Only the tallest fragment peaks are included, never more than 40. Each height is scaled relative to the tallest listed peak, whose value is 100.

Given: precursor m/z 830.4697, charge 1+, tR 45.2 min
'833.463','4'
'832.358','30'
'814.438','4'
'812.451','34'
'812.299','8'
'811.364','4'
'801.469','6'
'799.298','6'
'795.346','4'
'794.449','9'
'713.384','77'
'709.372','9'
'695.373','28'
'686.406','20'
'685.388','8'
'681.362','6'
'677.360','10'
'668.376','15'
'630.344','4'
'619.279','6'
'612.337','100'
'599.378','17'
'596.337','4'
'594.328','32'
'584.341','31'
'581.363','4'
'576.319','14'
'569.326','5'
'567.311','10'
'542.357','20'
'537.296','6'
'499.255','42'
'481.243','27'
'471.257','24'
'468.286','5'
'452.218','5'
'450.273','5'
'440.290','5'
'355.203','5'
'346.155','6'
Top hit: GSSGPILTV [firm]
Modified residues: none
Molecular formula: C36H63N9O13
Monoisotopic mass: 829.4545 Da
Cleavages seen: 6 of 8
Taxon: Homo sapiens
Observed mass: 829.462 Da
Peak annotations:
ion	m/z
internal SGPI	355.203
a6	471.257
b6-H2O	481.243
b6	499.255
y5	542.357
y6-H2O	581.363
a7	584.341
b7-H2O	594.328
y6	599.378
b7	612.337
a8	685.388
y7	686.406
b8-H2O	695.373
b8	713.384
precursor-H2O	812.451

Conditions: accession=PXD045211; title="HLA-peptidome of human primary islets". organism=Homo sapiens. Sample details: material: pancreatic islets; clinical group: non-diabetic donor; treatment: none (untreated); extract: HLA class I-bound peptides (W6/32 immunoprecipitation). Note that the peptides were measured with no protease digestion. Instrument: timsTOF SCP.